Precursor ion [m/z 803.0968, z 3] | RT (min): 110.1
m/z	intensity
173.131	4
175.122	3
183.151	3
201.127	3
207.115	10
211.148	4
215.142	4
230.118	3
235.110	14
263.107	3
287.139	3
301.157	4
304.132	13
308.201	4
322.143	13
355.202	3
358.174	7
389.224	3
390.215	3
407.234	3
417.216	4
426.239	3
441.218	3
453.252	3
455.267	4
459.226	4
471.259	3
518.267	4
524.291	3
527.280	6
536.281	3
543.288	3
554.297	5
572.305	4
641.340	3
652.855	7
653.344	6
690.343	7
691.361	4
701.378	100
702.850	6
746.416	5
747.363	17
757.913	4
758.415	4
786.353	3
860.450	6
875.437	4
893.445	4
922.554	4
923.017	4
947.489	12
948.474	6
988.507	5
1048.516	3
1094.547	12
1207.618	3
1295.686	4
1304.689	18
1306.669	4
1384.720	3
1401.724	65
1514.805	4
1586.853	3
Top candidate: YASLTGTQALPPLFSLGYHQSR, probability 99%
Molecular formula: C110H167N29O32 | Calculated monoisotopic mass: 2406.2332 Da | Error: +14.7 ppm | Explained intensity: 80% | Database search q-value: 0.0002 | Measured neutral mass: 2406.269 Da
Annotation:
173.131	int. SL-CO
175.122	y1
183.151	int. LP-CO
201.127	int. SL
207.115	a2
211.148	int. LP
215.142	int. LT
230.118	int. TQ
235.110	b2
287.139	int. GTQ
304.132	b3-H2O
308.201	int. LPP
322.143	b3
358.174	int. GTQA
390.215	y3
417.216	b4-H2O
455.267	int. PPLF
518.267	b5-H2O
527.280	y4
536.281	b5
652.855	y11(2+)
690.343	y5
701.378	y12(2+)
747.363	y6
757.913	y13(2+)
758.415	y13(2+)+i
860.450	y7
875.437	b9-H2O
893.445	b9
947.489	y8
988.507	b10-H2O
1094.547	y9
1207.618	y10
1295.686	b13-H2O
1304.689	y11
1384.720	y12-NH3
1401.724	y12
1514.805	y13

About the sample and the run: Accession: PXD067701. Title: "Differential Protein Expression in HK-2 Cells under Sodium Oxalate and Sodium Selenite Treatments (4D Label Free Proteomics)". Source organism: Homo sapiens. Sample details: strain: HK-2; material: cells. The protein sample was treated with trypsin for digestion. Fragmentation was carried out by HCD, with Q Exactive as the instrument.